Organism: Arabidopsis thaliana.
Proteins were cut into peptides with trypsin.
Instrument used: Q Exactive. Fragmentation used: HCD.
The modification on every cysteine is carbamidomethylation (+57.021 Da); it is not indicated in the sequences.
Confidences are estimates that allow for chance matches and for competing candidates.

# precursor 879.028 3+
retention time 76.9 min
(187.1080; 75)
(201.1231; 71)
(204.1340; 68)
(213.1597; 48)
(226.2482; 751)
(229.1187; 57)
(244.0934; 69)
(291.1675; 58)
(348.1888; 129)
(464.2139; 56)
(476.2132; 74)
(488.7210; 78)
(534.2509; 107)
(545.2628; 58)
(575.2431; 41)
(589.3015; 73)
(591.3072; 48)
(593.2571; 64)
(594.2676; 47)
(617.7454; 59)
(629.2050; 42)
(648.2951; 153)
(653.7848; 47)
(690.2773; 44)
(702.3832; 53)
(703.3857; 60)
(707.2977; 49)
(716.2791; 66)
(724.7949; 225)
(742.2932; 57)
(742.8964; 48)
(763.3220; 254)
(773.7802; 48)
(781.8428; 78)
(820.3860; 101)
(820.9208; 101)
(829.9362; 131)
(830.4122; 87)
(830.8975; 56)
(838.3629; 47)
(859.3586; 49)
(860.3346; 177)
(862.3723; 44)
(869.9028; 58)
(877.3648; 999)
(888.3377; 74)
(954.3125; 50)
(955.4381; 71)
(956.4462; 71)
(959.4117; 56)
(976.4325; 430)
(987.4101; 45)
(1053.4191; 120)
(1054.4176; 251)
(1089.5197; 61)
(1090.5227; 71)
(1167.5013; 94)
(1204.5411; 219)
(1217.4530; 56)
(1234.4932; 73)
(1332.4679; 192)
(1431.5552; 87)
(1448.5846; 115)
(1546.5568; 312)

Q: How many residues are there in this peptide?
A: Length: 24 residues.

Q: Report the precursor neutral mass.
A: The m/z less the proton mass (1.00728), all multiplied by 3, is 2634.062 Da.

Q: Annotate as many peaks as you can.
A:
- 204.1340: y2
- 291.1675: y3
- 348.1888: y4
- 534.2509: y6
- 648.2951: y7
- 763.3220: y8
- 877.3648: y9
- 976.4325: y10
- 488.7210: y10^2+
- 1089.5197: y11
- 545.2628: y11^2+
- 1204.5411: y12
- 187.1080: b2
- 464.2139: b4
- 593.2571: b5
- 707.2977: b6
- 820.3860: b7
- 1332.4679: b11
- 1546.5568: b13
- 859.3586: y9-18
- 860.3346: y9-17
- 959.4117: y10-17
- 594.2676: y12-17^2+
- 575.2431: b5-18
- 690.2773: b6-17
- 1234.4932: b11-98
- 1448.5846: b13-98
- 201.1231: int(DL-28)
- 213.1597: int(LV)
- 229.1187: int(DL)
- 244.0934: int(NE)
- 1090.5227: y11 isotope

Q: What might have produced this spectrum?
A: VSYNENLS(+79.97)DDDVDLVNDNGEGSGK
Est. probability: 99%

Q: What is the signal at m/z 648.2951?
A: The peak at m/z 648.2951 belongs to y7, i.e. the last 7 residues (NGEGSGK), charge 1+.

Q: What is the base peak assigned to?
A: For m/z 877.3648, the assignment is y9: the last 9 residues (NDNGEGSGK), charge 1+.

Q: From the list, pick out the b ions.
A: b2, b4, b5, b6, b7, b11 and b13.